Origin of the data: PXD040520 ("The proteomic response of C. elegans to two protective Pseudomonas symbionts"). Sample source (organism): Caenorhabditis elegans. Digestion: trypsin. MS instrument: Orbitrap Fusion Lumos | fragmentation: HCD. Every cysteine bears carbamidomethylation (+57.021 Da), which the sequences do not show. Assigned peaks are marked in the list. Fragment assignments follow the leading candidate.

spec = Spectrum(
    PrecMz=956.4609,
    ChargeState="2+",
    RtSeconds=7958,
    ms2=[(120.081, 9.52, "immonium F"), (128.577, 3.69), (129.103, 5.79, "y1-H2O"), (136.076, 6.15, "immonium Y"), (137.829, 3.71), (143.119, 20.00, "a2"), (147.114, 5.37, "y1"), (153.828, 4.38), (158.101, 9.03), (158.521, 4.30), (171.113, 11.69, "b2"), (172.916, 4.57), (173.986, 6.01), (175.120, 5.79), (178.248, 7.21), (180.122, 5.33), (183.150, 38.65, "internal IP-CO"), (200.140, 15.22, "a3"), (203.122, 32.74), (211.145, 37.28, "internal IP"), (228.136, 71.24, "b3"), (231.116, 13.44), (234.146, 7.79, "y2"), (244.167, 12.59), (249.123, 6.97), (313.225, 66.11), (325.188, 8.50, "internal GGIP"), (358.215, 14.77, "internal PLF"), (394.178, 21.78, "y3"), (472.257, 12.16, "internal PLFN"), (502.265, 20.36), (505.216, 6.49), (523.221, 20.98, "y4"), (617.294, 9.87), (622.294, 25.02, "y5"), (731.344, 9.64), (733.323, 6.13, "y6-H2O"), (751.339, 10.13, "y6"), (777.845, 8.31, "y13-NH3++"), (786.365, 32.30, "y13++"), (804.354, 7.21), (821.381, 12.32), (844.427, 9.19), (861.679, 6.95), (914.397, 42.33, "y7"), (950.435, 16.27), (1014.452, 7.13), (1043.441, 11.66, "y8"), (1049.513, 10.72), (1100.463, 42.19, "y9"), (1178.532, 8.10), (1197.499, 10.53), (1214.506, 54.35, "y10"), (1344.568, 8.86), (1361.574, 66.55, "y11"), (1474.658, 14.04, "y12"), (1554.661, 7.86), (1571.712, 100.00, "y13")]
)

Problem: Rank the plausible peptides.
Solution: IGGIPLFNGEYEVECSK, 99%